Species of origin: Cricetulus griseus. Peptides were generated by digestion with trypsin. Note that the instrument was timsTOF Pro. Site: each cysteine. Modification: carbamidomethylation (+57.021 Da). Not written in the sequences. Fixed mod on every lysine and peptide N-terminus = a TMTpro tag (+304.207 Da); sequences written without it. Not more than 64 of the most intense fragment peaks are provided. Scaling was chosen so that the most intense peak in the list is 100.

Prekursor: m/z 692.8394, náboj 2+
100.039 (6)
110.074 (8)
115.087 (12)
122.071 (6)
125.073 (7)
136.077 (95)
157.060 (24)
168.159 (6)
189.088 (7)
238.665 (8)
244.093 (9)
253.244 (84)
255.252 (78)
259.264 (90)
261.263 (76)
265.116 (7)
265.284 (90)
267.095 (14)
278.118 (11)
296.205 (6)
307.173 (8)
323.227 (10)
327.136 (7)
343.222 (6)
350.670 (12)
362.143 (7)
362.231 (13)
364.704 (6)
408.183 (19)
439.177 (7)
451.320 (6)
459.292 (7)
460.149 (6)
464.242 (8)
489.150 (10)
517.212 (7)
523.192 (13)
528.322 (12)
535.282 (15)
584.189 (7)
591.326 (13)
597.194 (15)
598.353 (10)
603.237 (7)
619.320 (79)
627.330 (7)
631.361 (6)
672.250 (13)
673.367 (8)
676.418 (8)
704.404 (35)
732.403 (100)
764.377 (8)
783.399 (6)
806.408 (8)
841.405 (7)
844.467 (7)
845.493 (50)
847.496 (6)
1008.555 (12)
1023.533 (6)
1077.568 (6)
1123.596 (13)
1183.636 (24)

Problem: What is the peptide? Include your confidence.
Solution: {"GPCIIYNED": 0.95}

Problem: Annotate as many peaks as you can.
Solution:
- b1, 362.231
- b2, 459.292
- b3, 619.320
- b4, 732.403
- b5, 845.493
- b6, 1008.555
- a3, 591.326
- imm(Y), 136.077